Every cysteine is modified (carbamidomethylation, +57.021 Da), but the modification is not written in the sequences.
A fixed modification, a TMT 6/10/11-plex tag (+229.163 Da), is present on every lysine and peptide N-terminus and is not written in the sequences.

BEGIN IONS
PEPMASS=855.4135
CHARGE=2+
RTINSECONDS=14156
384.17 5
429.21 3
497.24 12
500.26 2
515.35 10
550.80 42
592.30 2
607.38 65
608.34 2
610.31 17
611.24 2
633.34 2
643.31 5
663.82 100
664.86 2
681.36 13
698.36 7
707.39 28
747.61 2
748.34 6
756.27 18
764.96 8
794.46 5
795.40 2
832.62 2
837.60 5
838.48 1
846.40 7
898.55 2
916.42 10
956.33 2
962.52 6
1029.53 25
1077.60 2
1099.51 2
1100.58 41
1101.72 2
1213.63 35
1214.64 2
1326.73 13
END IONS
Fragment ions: 384.17 is y3 +SDY; 497.24 is y4 +L; 610.31 is y5 +L; 681.36 is y6 +A; 794.46 is y7 +L; 962.52 is y9 +PA; 1077.60 is y10 +D; 633.34 is b3 +NEC; 748.34 is b4 +D; 916.42 is b6 +PA; 1029.53 is b7 +L; 1100.58 is b8 +A; 1213.63 is b9 +L; 1326.73 is b10 +L; 846.40 is precursor-H2O²⁺; 611.24 is y5 13C; 795.40 is y7 13C; 1101.72 is b8 13C; 1214.64 is b9 13C
Top hit: NECDPALALLSDY
Posterior probability: 99%
Modified residues: only the fixed ones
Molecular formula: C71[13C]4H117N16[15N]O26S
Bond coverage: 7 of 12
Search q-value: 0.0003
Protein's organism: Rattus norvegicus
Order not fixed by the main ion series: N1-C3, P5-A6, S11-Y13

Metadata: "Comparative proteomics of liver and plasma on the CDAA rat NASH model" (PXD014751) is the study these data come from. Taxon: Rattus norvegicus. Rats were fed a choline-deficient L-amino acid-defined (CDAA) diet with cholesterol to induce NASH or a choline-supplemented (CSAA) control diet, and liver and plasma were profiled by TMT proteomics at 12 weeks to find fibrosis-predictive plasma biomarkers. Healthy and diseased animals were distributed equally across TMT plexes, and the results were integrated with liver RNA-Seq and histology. Sample conditions: strain: Han Wistar (RjHan:WI); time: 12 weeks on diet; diet: CDAA and CSAA animals mixed in one TMT plex. Protein digestion was performed with trypsin. Instrument: Orbitrap Fusion Lumos, CID. Fragment masses are of low resolution, good to about 0.5 m/z.